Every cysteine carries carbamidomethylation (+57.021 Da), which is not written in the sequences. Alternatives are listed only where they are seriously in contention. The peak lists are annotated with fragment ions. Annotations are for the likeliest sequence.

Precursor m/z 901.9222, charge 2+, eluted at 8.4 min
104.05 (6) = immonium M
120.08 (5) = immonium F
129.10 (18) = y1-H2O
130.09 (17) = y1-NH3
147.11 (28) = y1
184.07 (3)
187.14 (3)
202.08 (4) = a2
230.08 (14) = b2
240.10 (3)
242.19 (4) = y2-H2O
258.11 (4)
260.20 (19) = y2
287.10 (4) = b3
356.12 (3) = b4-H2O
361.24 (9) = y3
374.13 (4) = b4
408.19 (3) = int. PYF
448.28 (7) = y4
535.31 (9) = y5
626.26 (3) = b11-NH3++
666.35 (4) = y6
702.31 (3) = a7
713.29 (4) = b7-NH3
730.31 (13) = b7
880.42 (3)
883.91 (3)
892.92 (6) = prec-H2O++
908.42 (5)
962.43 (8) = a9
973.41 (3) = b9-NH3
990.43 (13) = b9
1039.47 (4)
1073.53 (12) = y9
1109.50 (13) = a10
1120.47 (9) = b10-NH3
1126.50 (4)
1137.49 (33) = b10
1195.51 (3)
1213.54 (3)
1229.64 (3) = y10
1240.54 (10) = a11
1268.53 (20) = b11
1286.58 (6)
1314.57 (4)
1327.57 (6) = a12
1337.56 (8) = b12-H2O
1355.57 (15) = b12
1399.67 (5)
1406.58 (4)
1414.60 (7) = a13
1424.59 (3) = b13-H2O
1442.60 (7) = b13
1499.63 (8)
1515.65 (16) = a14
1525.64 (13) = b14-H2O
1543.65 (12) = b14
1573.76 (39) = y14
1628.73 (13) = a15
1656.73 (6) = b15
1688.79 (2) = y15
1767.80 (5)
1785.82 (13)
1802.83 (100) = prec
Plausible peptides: {"NDGSAERPYFMSSTLK": "99%"}
Mods: none; Calculated mass: 1801.8305 Da; Precursor error: -0.4 ppm; Explained intensity: 87%; Bonds covered: 13 of 15; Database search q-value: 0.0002; Stretches of unproven order: A5-E6, P8-Y9

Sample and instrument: Sample details: material: cells. The protease used was trypsin. Run on Orbitrap Fusion Lumos.